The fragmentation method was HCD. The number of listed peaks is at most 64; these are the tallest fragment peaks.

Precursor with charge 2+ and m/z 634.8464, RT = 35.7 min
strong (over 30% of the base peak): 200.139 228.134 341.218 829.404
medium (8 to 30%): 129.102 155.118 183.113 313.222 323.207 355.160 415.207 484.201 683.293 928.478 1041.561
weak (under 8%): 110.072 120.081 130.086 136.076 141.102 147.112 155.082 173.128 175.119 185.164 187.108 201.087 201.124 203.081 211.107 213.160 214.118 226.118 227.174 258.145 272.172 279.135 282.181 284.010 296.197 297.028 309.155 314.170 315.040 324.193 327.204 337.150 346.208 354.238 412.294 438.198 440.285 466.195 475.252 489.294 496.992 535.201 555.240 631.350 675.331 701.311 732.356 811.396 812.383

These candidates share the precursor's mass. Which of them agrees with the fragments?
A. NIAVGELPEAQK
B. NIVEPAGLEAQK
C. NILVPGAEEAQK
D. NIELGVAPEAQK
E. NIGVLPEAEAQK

NILVPGAEEAQK, listed as C.

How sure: confident, 99%
Fragment annotation:
y1-H2O	129.10
y1-NH3	130.09
y1	147.11
int PG	155.08
int LV-CO	185.16
a2	200.14
int AE	201.09
b2-NH3	211.11
int LV	213.16
int PGA	226.12
int IL	227.17
b2	228.13
y2-NH3	258.15
a3	313.22
b3-H2O	323.21
b3-NH3	324.19
b3	341.22
y3	346.21
int PGAE	355.16
a4	412.29
y8^2	415.21
b4	440.29
y4	475.25
int PGAEE	484.20
int PGAEEA	555.24
y6	675.33
y7	732.36
y8-H2O	811.40
y8-NH3	812.38
y8	829.40
y9	928.48
y10	1041.56